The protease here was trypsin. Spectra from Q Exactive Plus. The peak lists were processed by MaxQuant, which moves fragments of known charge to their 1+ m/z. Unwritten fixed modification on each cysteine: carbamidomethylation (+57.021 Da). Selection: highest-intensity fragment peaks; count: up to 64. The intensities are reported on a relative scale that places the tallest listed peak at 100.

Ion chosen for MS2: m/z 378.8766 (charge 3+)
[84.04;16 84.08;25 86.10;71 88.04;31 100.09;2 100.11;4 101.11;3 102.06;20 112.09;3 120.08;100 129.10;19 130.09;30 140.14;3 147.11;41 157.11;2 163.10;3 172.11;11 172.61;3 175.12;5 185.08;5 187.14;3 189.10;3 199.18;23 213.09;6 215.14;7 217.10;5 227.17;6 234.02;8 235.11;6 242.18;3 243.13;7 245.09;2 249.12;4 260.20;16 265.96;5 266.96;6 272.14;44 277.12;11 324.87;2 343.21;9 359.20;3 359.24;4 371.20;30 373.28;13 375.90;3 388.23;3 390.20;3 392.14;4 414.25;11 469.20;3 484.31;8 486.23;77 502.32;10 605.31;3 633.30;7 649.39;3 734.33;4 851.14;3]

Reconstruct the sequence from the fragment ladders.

Precursor (3+) at m/z 378.8766: neutral mass 1133.608 Da.

y ladder, read from the C-terminal end, beginning with water plus a proton (19.018):
y1 147.11: +128.09 = K
y2 260.20: +113.09 = L/I
y3 373.28: +113.08 = L/I
y4 502.32: +129.04 = E
y5 649.39: +147.07 = F
The whole peptide (MH+) lies 485.23 above the last y ion, matching a gap (residues unknown)

Start at 1.007 (a proton) and follow the b series from the N-terminus:
b2 272.14: +271.13 = possibly D + R (order not shown)
b3 371.20: +99.06 = V
b4 486.23: +115.03 = D
b5 633.30: +147.07 = F

Partial sequence: (271.13 Da)VDFELLK. Leu and Ile weigh the same, so both are written L.

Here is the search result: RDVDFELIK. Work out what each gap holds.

271.13 = RD (calculated 271.128)
Whole peptide: calculated 1133.608 Da, measured 1133.608.

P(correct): 99%
Annotation: imm(E-H2O) (84.04); imm(K-NH3) (84.08); imm(L/I) (86.10); imm(D) (88.04); imm(K) (101.11); imm(E) (102.06); imm(R-NH3) (112.09); imm(F) (120.08); y(1)-H2O (129.10); y(1)-NH3 (130.09); y(1) (147.11); y(3)++ (187.14); LI-CO internal (199.18); EL-CO internal (215.14); LI internal (227.17); b(4)-NH3++ (235.11); EL internal (243.13); FE-CO internal (249.12); y(2) (260.20); b(2) (272.14); FE internal (277.12); a(3) (343.21); b(3) (371.20); y(3) (373.28); FEL internal (390.20); DFE internal (392.14); b(4)-NH3 (469.20); y(4)-H2O (484.31); b(4) (486.23); y(4) (502.32); a(5) (605.31); b(5) (633.30); y(5) (649.39)